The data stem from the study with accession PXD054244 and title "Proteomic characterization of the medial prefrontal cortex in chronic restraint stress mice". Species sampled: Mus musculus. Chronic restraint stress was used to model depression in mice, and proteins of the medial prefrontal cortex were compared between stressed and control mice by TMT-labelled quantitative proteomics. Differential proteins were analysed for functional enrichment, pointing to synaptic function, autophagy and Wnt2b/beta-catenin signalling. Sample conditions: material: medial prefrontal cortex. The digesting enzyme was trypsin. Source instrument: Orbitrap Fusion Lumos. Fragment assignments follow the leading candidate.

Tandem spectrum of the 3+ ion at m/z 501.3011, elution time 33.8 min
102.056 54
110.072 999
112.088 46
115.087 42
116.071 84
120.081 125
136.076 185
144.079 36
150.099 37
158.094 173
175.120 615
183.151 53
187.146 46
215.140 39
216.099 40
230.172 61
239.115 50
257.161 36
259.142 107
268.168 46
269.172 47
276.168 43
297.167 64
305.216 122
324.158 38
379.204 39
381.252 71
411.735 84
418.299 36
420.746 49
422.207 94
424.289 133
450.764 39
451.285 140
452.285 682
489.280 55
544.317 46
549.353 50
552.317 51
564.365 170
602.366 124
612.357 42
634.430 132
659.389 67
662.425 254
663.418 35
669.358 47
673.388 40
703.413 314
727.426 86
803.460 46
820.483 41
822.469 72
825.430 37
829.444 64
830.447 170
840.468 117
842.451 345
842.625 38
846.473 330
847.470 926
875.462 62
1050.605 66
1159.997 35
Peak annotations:
- immonium H, 110.072
- b1, 452.285
- y1, 175.120
- y6, 703.413
- b3, 662.425
- y1-NH3, 158.094
- a1, 424.289
- a3, 634.430
- immonium F, 120.081
- y5, 602.366
- tag ion, 305.216
- y7, 840.468
- y7-H2O(2+), 411.735
- y7-H2O, 822.469
- y9, 1050.605
- y4, 489.280
- int HT, 239.115
- y7(2+), 420.746
- int TI-CO, 187.146
- immonium R-NH3, 112.088
- int NT, 216.099
- b5(2+), 450.764
- int TI, 215.140
- y2-NH3, 257.161
Call: [TMTpro]-FPLHTINTVR (99%)
Modifications: a TMTpro tag on the N-terminus; Formula: C63[13C]7H113N17[15N]2O17; Theoretical neutral mass: 1500.8737 Da; Precursor error: +5.1 ppm; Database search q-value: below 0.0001; Residues whose order the peaks leave open: P2-L3, N7-V9